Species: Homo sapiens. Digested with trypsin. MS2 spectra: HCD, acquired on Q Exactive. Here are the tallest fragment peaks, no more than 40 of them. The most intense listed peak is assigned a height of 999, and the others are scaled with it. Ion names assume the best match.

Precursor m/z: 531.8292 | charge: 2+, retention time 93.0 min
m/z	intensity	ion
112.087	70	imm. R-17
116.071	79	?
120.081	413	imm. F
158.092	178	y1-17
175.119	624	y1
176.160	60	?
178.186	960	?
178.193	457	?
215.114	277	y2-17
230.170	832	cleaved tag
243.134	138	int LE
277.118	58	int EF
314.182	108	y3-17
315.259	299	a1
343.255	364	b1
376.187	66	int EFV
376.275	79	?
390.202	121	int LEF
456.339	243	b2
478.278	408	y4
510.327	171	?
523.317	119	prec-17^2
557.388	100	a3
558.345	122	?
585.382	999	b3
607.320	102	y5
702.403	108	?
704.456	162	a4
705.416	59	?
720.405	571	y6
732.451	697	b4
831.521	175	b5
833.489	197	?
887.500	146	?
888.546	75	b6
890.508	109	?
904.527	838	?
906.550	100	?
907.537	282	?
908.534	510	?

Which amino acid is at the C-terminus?
Arginine [R].

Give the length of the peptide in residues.
Length: 7 residues.

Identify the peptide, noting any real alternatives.
1. [+229.1629]-ILEFVGR: high